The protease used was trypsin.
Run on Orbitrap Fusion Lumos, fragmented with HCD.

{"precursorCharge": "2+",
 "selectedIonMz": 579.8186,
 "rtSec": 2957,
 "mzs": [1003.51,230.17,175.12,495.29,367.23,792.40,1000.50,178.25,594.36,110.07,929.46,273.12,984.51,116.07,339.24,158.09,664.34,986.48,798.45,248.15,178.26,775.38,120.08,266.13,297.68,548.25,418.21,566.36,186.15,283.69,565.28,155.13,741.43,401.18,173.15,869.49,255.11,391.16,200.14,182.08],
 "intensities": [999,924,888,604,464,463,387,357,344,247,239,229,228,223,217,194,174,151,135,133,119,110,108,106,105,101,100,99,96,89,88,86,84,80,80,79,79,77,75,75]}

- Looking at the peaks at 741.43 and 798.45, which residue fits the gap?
  A difference of 57.02 is observed; it matches glycine (G), residue mass 57.02.

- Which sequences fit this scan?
  1) [TMT6plex]-HQVFGADR (99%)

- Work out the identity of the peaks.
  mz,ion
230.17,intact tag
175.12,y1
495.29,b2
367.23,b1
792.40,y7
594.36,b3
110.07,Imm-H
273.12,y2-NH3
984.51,b7
339.24,a1
158.09,y1-NH3
664.34,y6
798.45,b5
775.38,y7-NH3
120.08,Imm-F
548.25,y5-NH3
418.21,y4
566.36,a3
565.28,y5
741.43,b4
401.18,y4-NH3
869.49,b6
391.16,int FGAD